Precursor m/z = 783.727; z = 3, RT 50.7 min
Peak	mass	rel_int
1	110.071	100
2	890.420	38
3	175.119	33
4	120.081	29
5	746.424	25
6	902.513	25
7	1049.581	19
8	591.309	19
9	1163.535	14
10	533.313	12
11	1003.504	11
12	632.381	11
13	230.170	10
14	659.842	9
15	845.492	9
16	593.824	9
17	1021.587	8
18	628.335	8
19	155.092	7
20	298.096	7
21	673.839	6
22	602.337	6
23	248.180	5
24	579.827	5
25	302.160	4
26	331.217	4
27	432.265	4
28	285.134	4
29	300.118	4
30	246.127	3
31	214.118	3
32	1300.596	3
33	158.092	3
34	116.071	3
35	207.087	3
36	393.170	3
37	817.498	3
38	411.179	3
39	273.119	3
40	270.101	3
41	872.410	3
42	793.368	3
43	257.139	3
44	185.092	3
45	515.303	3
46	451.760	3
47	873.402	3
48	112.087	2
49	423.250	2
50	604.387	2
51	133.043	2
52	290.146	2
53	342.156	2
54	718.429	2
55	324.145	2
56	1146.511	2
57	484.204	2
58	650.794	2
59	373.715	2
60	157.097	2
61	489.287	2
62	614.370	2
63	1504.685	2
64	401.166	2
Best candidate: [+229.1629]-TTTVNVGFHC[+57.0215]LPSDTTVDR, 0.99
Mods: a TMT 6/10/11-plex tag on the N-terminus and carbamidomethylation on C10
Elemental formula: C97[13C]4H162N27[15N]O34S
Calculated mass: 2348.1633 Da
Share of listed intensity explained: 87%
Backbone bonds with an ion: 15 of 18
Organism: Oreochromis niloticus
Peak labels: 110.071 -> immonium H | 890.420 -> y(8) | 175.119 -> y(1) | 120.081 -> immonium F | 746.424 -> b(5) | 902.513 -> b(7) | 1049.581 -> b(8) | 591.309 -> y(5) | 1163.535 -> y(10) | 533.313 -> b(3) | 1003.504 -> y(9) | 632.381 -> b(4) | 230.170 -> tag ion | 845.492 -> b(6) | 593.824 -> b(9)++ | 1021.587 -> a(8) | 298.096 -> internal HC[+57.0215] | 673.839 -> b(10)++ | 331.217 -> b(1) | 432.265 -> b(2) | 285.134 -> internal FH | 300.118 -> internal PSD | 214.118 -> internal VN | 1300.596 -> y(11) | 158.092 -> y(1)-NH3 | 817.498 -> a(6) | 411.179 -> internal HC[+57.0215]L | 273.119 -> y(2)-NH3 | 270.101 -> internal HC[+57.0215]-CO | 872.410 -> y(8)-H2O | 793.368 -> y(7) | 257.139 -> internal FH-CO | 185.092 -> internal PS | 515.303 -> b(3)-H2O | 873.402 -> y(8)-NH3 | 112.087 -> immonium R-NH3 | 604.387 -> a(4) | 133.043 -> immonium C(cam) | 290.146 -> y(2) | 342.156 -> internal GFH | 718.429 -> a(5) | 1146.511 -> y(10)-NH3 | 650.794 -> y(11)++ | 157.097 -> internal VG | 614.370 -> b(4)-H2O | 1504.685 -> y(13) | 401.166 -> internal PSDT

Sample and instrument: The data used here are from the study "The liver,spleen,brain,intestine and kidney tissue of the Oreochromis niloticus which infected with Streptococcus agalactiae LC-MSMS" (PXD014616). In terms of species, the sample is from Oreochromis niloticus niloticus. Sample conditions: fraction: 10. Proteins were digested with trypsin. Instrument and fragmentation method: Q Exactive, HCD.